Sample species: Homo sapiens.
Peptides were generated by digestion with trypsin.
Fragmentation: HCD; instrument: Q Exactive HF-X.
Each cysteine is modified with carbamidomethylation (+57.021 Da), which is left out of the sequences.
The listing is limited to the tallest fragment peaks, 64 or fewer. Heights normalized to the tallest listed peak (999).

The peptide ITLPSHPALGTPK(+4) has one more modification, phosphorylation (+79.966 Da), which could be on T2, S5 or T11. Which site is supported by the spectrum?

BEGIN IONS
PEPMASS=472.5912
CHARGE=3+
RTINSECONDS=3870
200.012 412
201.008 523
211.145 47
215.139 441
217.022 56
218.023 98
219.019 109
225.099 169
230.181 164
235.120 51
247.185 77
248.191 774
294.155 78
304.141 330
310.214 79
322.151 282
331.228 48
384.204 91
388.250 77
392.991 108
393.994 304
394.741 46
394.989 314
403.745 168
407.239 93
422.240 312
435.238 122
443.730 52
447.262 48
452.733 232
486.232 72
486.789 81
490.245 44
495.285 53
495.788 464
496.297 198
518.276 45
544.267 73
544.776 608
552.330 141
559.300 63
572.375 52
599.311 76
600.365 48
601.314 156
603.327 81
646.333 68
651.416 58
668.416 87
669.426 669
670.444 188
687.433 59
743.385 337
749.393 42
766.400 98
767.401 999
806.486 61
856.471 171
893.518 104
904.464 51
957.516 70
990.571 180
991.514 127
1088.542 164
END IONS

The site is T11, that is, ITLPSHPALGT(ph)PK(+4). The fragment evidence, y7^2 at 384.204, y8^2 at 452.733 and y7 at 767.401, agrees with T11 but not with S5. Fits T11, not T2: b2 at 215.139, y10^2 at 544.776 and y7 at 767.401.

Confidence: near certain, 99%
Identified fragments: [(211.145, "int LP"), (215.139, "b2"), (225.099, "int SH"), (230.181, "y2-18"), (235.120, "int HP"), (248.191, "y2"), (304.141, "int PSH-18"), (310.214, "b3-18"), (322.151, "int PSH"), (331.228, "y3-98"), (384.204, "y7^2"), (388.250, "y4-98"), (403.745, "y8-98^2"), (435.238, "int LPSH"), (443.730, "y8-18^2"), (447.262, "y9-98^2"), (452.733, "y8^2"), (486.232, "y4"), (490.245, "int PSHPA"), (495.788, "y10-98^2"), (544.776, "y10^2"), (552.330, "y11-98^2"), (572.375, "y6-98"), (599.311, "y5"), (601.314, "y11^2"), (603.327, "int PSHPAL"), (669.426, "y7-98"), (749.393, "y7-18"), (767.401, "y7"), (806.486, "y8-98"), (893.518, "y9-98"), (904.464, "y8"), (990.571, "y10-98"), (1088.542, "y10")]